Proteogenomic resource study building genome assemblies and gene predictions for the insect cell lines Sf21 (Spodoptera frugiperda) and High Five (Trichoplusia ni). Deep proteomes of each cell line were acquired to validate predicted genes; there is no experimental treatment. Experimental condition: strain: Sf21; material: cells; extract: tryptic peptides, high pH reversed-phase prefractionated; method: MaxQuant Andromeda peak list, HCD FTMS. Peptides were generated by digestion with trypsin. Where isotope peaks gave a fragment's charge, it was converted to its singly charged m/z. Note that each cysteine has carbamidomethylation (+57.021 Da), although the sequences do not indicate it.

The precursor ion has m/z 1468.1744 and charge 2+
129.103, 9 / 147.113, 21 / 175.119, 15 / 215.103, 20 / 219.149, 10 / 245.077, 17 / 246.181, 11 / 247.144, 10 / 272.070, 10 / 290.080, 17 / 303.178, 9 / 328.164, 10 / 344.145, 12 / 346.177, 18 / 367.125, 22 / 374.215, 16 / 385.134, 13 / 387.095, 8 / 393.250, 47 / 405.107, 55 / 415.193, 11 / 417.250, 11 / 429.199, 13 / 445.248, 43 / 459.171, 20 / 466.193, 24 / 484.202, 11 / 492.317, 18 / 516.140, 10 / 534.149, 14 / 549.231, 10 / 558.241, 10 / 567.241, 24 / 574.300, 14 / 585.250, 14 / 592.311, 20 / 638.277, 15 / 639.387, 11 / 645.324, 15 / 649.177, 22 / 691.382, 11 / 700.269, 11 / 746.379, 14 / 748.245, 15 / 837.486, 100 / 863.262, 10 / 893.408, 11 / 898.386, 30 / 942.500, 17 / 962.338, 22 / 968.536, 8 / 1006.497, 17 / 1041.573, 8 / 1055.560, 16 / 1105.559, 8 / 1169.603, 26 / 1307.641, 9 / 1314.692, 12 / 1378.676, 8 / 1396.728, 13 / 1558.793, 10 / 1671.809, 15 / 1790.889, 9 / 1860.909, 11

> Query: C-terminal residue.
Lysine, written K.

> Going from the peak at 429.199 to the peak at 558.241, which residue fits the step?
Gap of 129.042 observed, consistent with residue mass 129.043 for glutamate (E).

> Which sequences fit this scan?
VDVDECEDIATEYNINSMPTFVFVK
Confidence: confident

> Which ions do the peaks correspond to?
129.10 -> y1-H2O; 147.11 -> y1; 215.10 -> b2; 246.18 -> y2; 328.16 -> int(PTF-H2O); 344.15 -> int(VDE); 346.18 -> int(PTF); 387.10 -> int(DEC-H2O); 393.25 -> y3; 405.11 -> int(DEC); 429.20 -> b4; 445.25 -> int(PTFV); 459.17 -> int(DVDE); 492.32 -> y4; 534.15 -> int(DECE); 558.24 -> b5; 592.31 -> int(PTFVF); 639.39 -> y5; 691.38 -> int(PTFVFV); 837.49 -> y7; 962.34 -> b8; 968.54 -> y8; 1055.56 -> y9; 1169.60 -> y10; 1396.73 -> y12; 1671.81 -> y14-NH3; 1860.91 -> y16

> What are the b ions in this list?
b2, b4, b5 and b8.

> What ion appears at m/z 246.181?
The ion y2 gives the peak at m/z 246.181; it corresponds to the last 2 residues (VK), charge 1+.